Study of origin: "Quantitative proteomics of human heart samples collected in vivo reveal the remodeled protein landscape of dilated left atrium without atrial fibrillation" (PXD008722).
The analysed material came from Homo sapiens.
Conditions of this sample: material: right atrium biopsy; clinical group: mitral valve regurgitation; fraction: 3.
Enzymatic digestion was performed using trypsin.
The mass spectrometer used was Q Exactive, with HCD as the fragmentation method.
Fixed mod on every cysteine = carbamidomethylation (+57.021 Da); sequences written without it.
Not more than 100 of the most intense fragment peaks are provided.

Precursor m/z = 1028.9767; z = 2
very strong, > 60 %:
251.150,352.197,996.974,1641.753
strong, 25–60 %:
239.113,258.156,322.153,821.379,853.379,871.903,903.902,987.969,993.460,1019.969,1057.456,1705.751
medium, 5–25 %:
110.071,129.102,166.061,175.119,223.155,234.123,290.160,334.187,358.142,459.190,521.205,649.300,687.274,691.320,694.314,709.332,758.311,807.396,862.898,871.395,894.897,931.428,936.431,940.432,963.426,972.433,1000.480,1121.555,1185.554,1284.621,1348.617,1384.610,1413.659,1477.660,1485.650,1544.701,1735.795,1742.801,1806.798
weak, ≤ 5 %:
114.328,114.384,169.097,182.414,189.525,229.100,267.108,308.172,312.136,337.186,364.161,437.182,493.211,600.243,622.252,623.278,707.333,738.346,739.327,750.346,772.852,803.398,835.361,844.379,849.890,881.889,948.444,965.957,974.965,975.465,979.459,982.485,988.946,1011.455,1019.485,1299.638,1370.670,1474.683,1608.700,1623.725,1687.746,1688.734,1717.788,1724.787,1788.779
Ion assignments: 175.119 y1 +R, 322.153 y2 +M[+15.9949], 437.182 y3 +D, 600.243 y4 +Y, 687.274 y5 +S, 758.311 y6 +A, 871.395 y7 +L, 1057.456 y9 +GE, 1185.554 y10 +K, 1348.617 y11 +Y, 1477.660 y12 +E, 739.327 y12^2, 1608.700 y13 +M, 1705.751 y14 +P, 853.379 y14^2, 1806.798 y15 +T, 903.902 y15^2, 972.433 y16^2 +H, 251.150 b2 +IH, 352.197 b3 +T, 709.332 b6 +PME, 1000.480 b8 +YK, 1299.638 b11 +GEL, 1370.670 b12 +A, 1735.795 b15 +SYD, 258.156 y2-64, 623.278 y5-64, 694.314 y6-64, 807.396 y7-64, 993.460 y9-64, 1121.555 y10-64, 1284.621 y11-64, 1413.659 y12-64, 707.333 y12-64^2, 1544.701 y13-64, 1641.753 y14-64, 1687.746 y14-18, 1688.734 y14-17, 821.379 y14-64^2, 844.379 y14-18^2, 1742.801 y15-64, 1788.779 y15-18, 871.903 y15-64^2, 894.897 y15-18^2, 940.432 y16-64^2, 963.426 y16-18^2, 334.187 b3-18, 691.320 b6-18, 982.485 b8-18, 1717.788 b15-18, 223.155 a2, 996.974 prec-64^2, 1019.969 prec-18^2, 229.100 internal-PM, 239.113 internal-HT, 358.142 internal-PME, 459.190 internal-TPME, 521.205 internal-PMEY, 649.300 internal-PMEYK, 110.071 Imm-H
Proposed sequence: IHTPMEYKGELASYDM[+15.9949]R
P(correct): 0.99
Modified residues: oxidation on M16 | Chemical formula: C89H137N23O29S2 | Monoisotopic mass: 2055.9394 Da | Share of listed intensity explained: 83% | Bonds covered: 15 of 16 | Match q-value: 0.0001 | Source protein: Isocitrate dehydrogenase [NAD] subunit beta, mitochondrial (IDH3B, O43837) | Protein's organism: Homo sapiens | Neutral mass: 2055.939 Da